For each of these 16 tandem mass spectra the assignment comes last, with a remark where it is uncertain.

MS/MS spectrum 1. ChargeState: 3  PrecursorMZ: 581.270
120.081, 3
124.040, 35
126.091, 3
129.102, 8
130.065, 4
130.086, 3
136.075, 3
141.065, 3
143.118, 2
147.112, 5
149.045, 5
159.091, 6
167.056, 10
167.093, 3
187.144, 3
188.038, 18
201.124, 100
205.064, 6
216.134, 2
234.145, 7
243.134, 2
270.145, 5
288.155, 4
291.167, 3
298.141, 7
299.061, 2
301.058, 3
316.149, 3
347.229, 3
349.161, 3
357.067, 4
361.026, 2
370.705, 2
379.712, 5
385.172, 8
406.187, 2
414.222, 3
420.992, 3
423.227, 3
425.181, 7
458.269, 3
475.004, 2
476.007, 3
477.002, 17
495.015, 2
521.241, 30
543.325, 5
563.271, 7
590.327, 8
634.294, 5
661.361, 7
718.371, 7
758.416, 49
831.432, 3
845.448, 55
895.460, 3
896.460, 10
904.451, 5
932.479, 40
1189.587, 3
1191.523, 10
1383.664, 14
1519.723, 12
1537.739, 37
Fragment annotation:
y1: 147.112
y2: 234.145
y3: 347.229
y6: 718.371
y7: 904.451
y10: 1189.587
y11: 1383.664
y13: 1537.739
b2: 205.064
y1-H2O: 129.102
y1-NH3: 130.086
y2-H2O: 216.134
y13-H2O: 1519.723
b2-CH4SO: 141.065
imm. W: 159.091
Peptide call: GM(+15.99)PGH(+57.02)GVEWNEQISK
Estimated confidence: toss-up
Lower-ranked matches: GM(+15.99)PGHGVE(+57.02)WNEQISK (long shot)
Neutral mass: 1740.788 Da

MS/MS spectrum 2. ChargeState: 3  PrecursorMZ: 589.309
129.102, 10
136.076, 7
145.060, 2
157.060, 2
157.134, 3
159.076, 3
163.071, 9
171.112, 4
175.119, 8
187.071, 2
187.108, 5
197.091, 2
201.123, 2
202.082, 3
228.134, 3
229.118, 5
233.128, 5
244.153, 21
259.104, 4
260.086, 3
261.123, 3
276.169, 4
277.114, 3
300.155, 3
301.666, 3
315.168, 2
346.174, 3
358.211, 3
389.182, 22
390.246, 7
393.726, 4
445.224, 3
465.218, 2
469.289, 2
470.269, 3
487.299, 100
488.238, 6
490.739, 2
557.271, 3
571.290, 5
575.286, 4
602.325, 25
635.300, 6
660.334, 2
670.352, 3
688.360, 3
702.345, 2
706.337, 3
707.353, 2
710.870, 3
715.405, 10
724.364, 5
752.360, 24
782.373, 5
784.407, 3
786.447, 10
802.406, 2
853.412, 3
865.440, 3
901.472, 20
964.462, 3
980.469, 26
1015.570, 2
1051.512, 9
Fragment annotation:
y1: 175.119
y3: 390.246
y4: 487.299
y4^2: 244.153
y5: 602.325
y5^2: 301.666
y6: 715.405
y6^2: 358.211
y7: 786.447
y7^2: 393.726
y8: 901.472
y12^2: 710.870
y13^2: 784.407
b3: 346.174
b6: 752.360
b7: 865.440
b8: 980.469
b8^2: 490.739
b9: 1051.512
y4-H2O: 469.289
y4-NH3: 470.269
b5-H2O: 571.290
a2: 171.112
a6: 724.364
internal DA-CO: 159.076
internal DA: 187.071
internal ID-CO: 201.123
internal ID: 229.118
internal FK: 276.169
internal IDA: 300.155
imm. Y: 136.076
Peptide call: (+27.99)-GIFKDYIDALDPSKR
Estimated confidence: likely
Neutral mass: 1764.905 Da

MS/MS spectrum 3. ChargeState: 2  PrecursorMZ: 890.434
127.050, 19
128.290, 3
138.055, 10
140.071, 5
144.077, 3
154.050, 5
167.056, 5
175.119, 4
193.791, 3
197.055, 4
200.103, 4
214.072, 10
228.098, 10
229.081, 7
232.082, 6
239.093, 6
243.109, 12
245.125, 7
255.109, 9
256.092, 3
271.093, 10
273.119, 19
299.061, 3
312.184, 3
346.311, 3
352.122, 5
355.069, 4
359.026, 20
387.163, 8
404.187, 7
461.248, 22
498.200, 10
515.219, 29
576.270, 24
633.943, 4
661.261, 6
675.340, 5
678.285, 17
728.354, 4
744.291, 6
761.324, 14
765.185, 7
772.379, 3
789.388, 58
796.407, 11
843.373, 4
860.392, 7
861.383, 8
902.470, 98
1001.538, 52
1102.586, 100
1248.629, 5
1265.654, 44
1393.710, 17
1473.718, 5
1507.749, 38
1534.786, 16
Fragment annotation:
y1: 175.119
y4: 461.248
y5: 576.270
y6: 675.340
y7: 789.388
y8: 902.470
y9: 1001.538
y10: 1102.586
y11: 1265.654
y12: 1393.710
y13: 1507.749
b2: 273.119
b3: 387.163
b4: 515.219
b5: 678.285
y11-NH3: 1248.629
b2-H2O: 255.109
b2-NH3: 256.092
b4-NH3: 498.200
b5-NH3: 661.261
b6-H2O: 761.324
b7-H2O: 860.392
b7-NH3: 861.383
a1: 144.077
a2: 245.125
internal QA: 200.103
internal NQ: 243.109
Peptide call: (+57.02)-NTNQYTVLNVDQASR
Estimated confidence: toss-up
Neutral mass: 1778.853 Da

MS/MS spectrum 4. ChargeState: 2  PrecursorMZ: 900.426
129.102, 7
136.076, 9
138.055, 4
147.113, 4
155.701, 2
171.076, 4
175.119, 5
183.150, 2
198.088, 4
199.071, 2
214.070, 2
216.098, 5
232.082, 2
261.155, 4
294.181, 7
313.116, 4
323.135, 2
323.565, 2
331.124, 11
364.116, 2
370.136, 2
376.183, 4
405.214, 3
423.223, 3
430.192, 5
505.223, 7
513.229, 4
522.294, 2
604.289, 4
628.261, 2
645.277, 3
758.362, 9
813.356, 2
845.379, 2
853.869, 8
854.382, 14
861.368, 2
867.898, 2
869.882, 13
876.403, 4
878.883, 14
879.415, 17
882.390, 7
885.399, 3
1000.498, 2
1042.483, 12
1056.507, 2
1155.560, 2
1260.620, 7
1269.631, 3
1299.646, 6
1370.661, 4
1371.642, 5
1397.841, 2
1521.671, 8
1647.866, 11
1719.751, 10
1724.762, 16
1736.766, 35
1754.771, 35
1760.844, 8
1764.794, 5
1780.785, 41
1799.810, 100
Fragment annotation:
y1: 147.113
y2: 261.155
y3: 376.183
y4: 505.223
y5: 604.289
y8: 879.415
y9: 1042.483
y10: 1155.560
y11: 1269.631
y12: 1370.661
b2: 216.098
b3: 331.124
b4: 430.192
b6: 645.277
b7: 758.362
y1-H2O: 129.102
b2-H2O: 198.088
b3-H2O: 313.116
b5-H2O: 513.229
b6-NH3: 628.261
b14-H2O: 1521.671
imm. Y: 136.076
Peptide call: (+57.02)-ASDVTNLYGFAVEDNK
Estimated confidence: likely
Neutral mass: 1798.837 Da

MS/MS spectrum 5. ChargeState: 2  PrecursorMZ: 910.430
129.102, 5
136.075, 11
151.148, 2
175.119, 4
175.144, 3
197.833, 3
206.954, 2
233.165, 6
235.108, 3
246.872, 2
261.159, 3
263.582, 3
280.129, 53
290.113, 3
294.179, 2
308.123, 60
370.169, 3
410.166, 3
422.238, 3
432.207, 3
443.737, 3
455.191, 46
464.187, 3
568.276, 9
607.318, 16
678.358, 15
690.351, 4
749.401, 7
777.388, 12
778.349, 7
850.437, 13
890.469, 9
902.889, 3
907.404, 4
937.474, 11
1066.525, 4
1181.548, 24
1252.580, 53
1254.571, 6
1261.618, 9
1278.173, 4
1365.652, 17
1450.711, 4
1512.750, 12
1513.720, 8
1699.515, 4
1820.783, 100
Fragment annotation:
y2: 294.179
y3: 422.238
y5: 607.318
y6: 678.358
y7: 749.401
y8: 850.437
y9: 937.474
y10: 1066.525
y11: 1181.548
y12: 1252.580
y13: 1365.652
y14: 1512.750
b2: 308.123
b3: 455.191
b4: 568.276
y1-H2O: 129.102
b2-H2O: 290.113
a2: 280.129
internal FI-CO: 233.165
internal FI: 261.159
imm. Y: 136.075
Peptide call: (+57.02)-SYFIADESTAAGQQFK
Estimated confidence: likely
Neutral mass: 1818.845 Da

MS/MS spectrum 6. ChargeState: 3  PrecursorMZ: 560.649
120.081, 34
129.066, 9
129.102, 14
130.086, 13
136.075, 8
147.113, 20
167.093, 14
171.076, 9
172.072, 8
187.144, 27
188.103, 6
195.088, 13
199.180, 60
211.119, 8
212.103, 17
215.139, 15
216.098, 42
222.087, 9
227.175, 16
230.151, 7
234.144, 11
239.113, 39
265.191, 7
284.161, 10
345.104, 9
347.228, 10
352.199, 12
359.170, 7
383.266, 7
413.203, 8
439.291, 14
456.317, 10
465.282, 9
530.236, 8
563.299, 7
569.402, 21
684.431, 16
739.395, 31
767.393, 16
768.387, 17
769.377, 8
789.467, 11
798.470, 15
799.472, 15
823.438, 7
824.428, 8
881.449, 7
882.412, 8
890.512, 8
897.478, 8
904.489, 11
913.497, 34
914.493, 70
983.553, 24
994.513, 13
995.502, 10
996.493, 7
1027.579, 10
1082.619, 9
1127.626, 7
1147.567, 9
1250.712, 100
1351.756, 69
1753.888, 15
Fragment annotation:
y1: 147.113
y2: 234.144
y3: 347.228
y5: 563.299
y7: 789.467
y8: 983.553
y9: 1082.619
y11: 1250.712
y12: 1351.756
b2: 216.098
y1-H2O: 129.102
y1-NH3: 130.086
b4-NH3: 413.203
a2: 188.103
Peptide call: TNITPAVH(+57.02)IITDLSK
Estimated confidence: very likely
Mods: carbamidomethylation on H8
Monoisotopic mass: 1678.9254 Da
Cleavages seen: 10 of 14
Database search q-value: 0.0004
Protein match: Copper-binding protein MbnP-like domain-containing protein (SAMN05444388_102587, A0A1M5JL08)
Organism: Flavobacterium johnsoniae
Neutral mass: 1678.925 Da
Order taken from the database: T1-N2, P5-A6, T11-D12

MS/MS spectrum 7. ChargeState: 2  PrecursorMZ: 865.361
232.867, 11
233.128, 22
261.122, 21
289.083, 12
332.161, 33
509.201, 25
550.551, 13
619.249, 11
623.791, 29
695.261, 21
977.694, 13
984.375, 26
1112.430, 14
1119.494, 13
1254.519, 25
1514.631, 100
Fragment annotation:
y4: 509.201
y5: 695.261
y8: 984.375
y9: 1112.430
y11: 1254.519
y13: 1514.631
y11-NH3^2: 619.249
internal PY-CO: 233.128
internal PY: 261.122
internal PYA: 332.161
Peptide call: NTPYAAQM(+15.99)AAE(+57.02)DC(+57.02)SK
Estimated confidence: long shot
Neutral mass: 1728.707 Da

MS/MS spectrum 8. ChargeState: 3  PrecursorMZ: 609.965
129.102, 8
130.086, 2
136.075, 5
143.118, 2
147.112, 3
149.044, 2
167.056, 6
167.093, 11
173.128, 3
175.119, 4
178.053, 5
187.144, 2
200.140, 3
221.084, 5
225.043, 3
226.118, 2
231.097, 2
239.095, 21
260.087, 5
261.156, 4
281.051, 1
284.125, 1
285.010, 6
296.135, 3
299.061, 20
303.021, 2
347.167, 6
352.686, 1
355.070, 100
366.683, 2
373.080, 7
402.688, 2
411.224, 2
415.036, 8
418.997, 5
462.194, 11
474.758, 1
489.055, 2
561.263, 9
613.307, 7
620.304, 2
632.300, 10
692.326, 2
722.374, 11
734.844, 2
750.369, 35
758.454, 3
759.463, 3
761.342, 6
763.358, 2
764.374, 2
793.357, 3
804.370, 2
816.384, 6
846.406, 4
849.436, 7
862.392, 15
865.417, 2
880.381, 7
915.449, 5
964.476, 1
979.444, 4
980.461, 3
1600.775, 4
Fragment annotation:
y1: 147.112
y2: 261.156
y7: 793.357
y8: 880.381
y9: 979.444
b2: 296.135
b5: 613.307
b6: 750.369
b7: 849.436
b8^2: 474.758
b11^2: 620.304
b13^2: 734.844
y1-H2O: 129.102
y1-NH3: 130.086
y8-CH4SO: 816.384
y9-CH4SO: 915.449
b6-H2O^2: 366.683
a1: 167.093
a6: 722.374
Peptide call: H(+57.02)TIFGHVVSGM(+15.99)DNVNK
Estimated confidence: toss-up
Lower-ranked matches: (+57.02)-HTIFGHVVSGM(+15.99)DNVNK (long shot)
Neutral mass: 1826.873 Da

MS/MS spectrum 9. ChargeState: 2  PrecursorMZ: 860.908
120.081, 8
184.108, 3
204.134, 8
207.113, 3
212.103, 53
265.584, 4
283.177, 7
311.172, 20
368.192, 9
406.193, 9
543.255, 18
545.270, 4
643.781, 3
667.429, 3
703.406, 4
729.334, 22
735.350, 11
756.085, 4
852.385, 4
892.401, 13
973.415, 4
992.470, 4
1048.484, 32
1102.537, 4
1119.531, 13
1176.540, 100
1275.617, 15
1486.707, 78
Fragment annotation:
y3: 406.193
y4: 543.255
y5: 729.334
y6: 892.401
y8: 1048.484
y9: 1119.531
y10: 1176.540
y11: 1275.617
y13: 1486.707
b5: 545.270
b10: 992.470
y13-NH3^2: 735.350
a2: 207.113
prec-NH3^2: 852.385
internal PN-CO: 184.108
internal PN: 212.103
internal PNV: 311.172
internal PNVG: 368.192
imm. F: 120.081
Peptide call: FSPNVGAGVYWHSD(+57.02)K
Estimated confidence: toss-up
Lower-ranked matches: FSPNVGAGVYWHSDK(+57.02) (long shot)
Neutral mass: 1719.801 Da

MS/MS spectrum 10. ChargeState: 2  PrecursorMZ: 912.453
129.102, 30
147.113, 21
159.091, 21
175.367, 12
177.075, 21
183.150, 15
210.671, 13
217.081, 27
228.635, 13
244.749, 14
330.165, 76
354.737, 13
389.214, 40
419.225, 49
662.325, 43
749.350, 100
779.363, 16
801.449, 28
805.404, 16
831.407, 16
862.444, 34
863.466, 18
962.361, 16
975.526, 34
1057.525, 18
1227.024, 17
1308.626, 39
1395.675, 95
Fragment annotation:
y1: 147.113
y4: 389.214
y8: 801.449
y12: 1308.626
y13: 1395.675
b2: 217.081
b3: 330.165
y1-H2O: 129.102
Peptide call: TDIVSNTYEADLINAGK
Estimated confidence: very likely
Mods: none
Monoisotopic mass: 1822.8949 Da
Cleavages seen: 7 of 16
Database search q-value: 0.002
Protein match: PKD domain containing protein (Fjoh_1123, A5FKW5)
Organism: Flavobacterium johnsoniae
Neutral mass: 1822.891 Da
Order taken from the database: T1-D2, N6-E9, A10-I13, N14-G16

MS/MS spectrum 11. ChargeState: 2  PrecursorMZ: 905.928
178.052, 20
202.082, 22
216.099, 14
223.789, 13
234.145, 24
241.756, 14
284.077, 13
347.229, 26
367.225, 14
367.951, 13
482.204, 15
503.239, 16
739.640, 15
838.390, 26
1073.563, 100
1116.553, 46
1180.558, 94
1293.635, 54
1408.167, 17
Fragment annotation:
y2: 234.145
y3: 347.229
y7: 838.390
y10: 1180.558
y11: 1293.635
b2: 202.082
y10-CH4SO: 1116.553
internal NT: 216.099
Peptide call: SNNTTIDQVE(+57.02)SM(+15.99)ALSK
Estimated confidence: long shot
Neutral mass: 1809.841 Da

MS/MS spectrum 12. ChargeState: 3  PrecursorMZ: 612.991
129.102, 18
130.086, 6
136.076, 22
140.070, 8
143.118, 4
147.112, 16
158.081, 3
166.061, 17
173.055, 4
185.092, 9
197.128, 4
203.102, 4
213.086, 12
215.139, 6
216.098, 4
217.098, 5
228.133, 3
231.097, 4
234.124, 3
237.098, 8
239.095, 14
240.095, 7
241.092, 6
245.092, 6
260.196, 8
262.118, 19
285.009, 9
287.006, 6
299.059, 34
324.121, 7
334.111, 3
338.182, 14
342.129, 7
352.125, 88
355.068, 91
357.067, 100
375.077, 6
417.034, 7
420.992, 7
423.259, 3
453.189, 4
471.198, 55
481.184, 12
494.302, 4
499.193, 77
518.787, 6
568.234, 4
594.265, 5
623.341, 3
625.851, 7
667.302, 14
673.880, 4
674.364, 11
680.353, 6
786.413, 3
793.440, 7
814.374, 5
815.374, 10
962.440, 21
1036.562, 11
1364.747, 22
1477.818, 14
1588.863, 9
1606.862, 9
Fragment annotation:
y1: 147.112
y2: 260.196
y3: 423.259
y5: 680.353
y6: 793.440
y8: 1036.562
y8^2: 518.787
y10^2: 625.851
y11: 1364.747
y12: 1477.818
y13: 1606.862
b2: 231.097
y1-H2O: 129.102
y1-NH3: 130.086
y11-NH3^2: 674.364
y13-H2O: 1588.863
b2-H2O: 213.086
b3-H2O: 342.129
a2: 203.102
imm. Y: 136.076
Peptide call: ETELNTLDKLE(+57.02)AYIK
Estimated confidence: likely
Neutral mass: 1835.951 Da

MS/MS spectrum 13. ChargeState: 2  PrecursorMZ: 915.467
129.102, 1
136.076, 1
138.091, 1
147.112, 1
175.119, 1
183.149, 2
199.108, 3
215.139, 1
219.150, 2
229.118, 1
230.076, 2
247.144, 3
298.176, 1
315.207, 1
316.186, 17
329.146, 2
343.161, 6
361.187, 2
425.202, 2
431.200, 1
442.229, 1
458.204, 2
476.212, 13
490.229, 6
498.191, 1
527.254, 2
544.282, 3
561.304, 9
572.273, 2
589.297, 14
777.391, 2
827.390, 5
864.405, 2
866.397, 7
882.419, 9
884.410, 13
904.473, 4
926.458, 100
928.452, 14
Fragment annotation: none made
Peptide call: no reliable match
Neutral mass: 1828.919 Da

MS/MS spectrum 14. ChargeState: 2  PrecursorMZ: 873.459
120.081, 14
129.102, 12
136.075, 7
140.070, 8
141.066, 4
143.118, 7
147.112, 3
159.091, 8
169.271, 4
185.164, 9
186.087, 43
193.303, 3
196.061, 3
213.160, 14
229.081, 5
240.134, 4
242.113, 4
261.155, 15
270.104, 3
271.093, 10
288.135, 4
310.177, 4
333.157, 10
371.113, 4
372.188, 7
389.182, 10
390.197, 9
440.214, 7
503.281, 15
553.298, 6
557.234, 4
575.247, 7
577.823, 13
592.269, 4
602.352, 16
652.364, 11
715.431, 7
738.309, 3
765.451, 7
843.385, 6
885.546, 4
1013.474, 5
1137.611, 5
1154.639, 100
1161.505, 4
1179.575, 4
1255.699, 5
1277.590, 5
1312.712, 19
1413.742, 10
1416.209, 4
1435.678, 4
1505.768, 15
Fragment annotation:
y1: 147.112
y2: 261.155
y3: 390.197
y4: 503.281
y5: 602.352
y6: 715.431
y8: 885.546
y10: 1154.639
y10^2: 577.823
y11: 1255.699
y12: 1312.712
y13: 1413.742
b2: 186.087
b3: 333.157
b6: 592.269
y1-H2O: 129.102
y3-H2O: 372.188
y10-NH3: 1137.611
b6-NH3: 575.247
b10-H2O: 1013.474
internal IV-CO: 185.164
internal IV: 213.160
internal PD(+57.02)GL: 440.214
internal PD(+57.02)GLI: 553.298
internal PD(+57.02)GLIV: 652.364
imm. F: 120.081
Peptide call: ANFTGTPD(+57.02)GLIVIENK
Estimated confidence: likely
Neutral mass: 1744.903 Da

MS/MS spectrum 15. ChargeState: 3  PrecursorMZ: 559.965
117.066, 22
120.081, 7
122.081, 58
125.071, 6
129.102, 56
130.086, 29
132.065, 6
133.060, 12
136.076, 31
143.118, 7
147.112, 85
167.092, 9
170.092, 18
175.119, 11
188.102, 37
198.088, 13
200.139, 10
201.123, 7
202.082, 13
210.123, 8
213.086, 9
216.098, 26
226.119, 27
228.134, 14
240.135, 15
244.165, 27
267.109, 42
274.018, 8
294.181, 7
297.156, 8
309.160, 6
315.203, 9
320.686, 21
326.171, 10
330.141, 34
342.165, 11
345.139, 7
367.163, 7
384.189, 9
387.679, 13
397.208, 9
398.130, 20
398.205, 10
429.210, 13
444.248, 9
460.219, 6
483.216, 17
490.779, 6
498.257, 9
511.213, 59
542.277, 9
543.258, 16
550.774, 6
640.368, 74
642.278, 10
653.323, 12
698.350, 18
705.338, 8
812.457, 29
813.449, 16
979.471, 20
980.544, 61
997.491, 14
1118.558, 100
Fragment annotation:
y1: 147.112
y2: 244.165
y8: 812.457
y10: 980.544
y10^2: 490.779
b2: 216.098
b3: 345.139
b6: 698.350
b7^2: 398.205
y1-H2O: 129.102
y1-NH3: 130.086
b2-H2O: 198.088
a1: 117.066
a2: 188.102
internal PAA: 240.135
internal QPA: 297.156
internal PVE: 326.171
internal APVE: 397.208
Peptide call: (+57.02)-SAEKPQPAAAPVETPK
Estimated confidence: toss-up
Neutral mass: 1676.873 Da

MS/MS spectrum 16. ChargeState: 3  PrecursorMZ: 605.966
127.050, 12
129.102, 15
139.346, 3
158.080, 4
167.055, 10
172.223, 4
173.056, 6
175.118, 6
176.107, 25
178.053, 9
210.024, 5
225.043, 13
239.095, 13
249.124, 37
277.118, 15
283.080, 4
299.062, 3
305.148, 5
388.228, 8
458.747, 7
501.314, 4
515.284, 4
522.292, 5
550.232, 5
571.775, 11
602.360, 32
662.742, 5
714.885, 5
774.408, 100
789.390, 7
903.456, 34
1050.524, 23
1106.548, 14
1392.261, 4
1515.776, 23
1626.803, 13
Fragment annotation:
y1: 175.118
y7^2: 458.747
y8^2: 515.284
y12^2: 714.885
y13: 1515.776
b2: 173.056
y14-NH3: 1626.803
Peptide call: GDQSDNVALKD(+57.02)NDVIR
Estimated confidence: long shot
Lower-ranked matches: GDQSDNVALKDND(+57.02)VIR (long shot)
Neutral mass: 1814.876 Da

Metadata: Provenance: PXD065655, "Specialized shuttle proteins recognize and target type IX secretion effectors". The sample was obtained from Flavobacterium johnsoniae. Cleaved with trypsin. The instrument used was Q Exactive Plus. Fragment m/z values are singly charged equivalents where a charge could be assigned, and as recorded otherwise.